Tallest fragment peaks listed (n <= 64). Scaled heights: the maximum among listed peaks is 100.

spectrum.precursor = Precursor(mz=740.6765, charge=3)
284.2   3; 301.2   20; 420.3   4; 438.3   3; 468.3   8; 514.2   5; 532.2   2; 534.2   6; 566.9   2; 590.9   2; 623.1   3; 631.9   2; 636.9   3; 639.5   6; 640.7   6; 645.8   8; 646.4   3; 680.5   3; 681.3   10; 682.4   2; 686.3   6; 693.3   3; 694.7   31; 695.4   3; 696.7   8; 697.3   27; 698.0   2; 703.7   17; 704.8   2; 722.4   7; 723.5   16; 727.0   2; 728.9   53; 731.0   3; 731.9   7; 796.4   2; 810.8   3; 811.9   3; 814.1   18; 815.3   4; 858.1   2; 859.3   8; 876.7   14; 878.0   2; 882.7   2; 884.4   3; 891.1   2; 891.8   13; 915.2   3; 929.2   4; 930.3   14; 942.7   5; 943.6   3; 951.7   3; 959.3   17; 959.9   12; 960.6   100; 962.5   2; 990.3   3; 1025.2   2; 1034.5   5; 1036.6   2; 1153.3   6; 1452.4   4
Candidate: YHHC[Carbamidomethyl]TDEPLHAIYDSVEK[Label:13C(6)], probability 99%
Calculated monoisotopic mass: 2219.0049 Da
Matched intensity: 63%
From protein: Asparagine synthetase [glutamine-hydrolyzing] (Asns, Q61024)
Observed mass: 2219.008 Da
Stretches of unproven order: Y1-H2, T5-D6, I12-D14, S15-E17
Marked peaks: {"301.2": "b2", "438.3": "b3", "468.3": "y4", "534.2": "y9^2+", "590.9": "y10^2+", "639.5": "y11^2+", "645.8": "b10^2+", "681.3": "b11^2+", "694.7": "y12-H2O^2+", "703.7": "y12^2+", "728.9": "b12-H2O^2+", "811.9": "y14^2+", "814.1": "b6", "859.3": "y7", "876.7": "b14^2+", "891.8": "y15^2+", "930.3": "y8", "960.6": "y16^2+", "1034.5": "b17^2+", "1153.3": "b9"}

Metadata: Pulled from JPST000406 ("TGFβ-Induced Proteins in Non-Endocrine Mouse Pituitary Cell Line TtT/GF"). organism=Mus musculus. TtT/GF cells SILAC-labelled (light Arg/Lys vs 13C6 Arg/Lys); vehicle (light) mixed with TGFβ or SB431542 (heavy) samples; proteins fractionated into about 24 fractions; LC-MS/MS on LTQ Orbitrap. Digestion protease: trypsin. The data come from LTQ Orbitrap. Fragment tolerance: 0.5 m/z.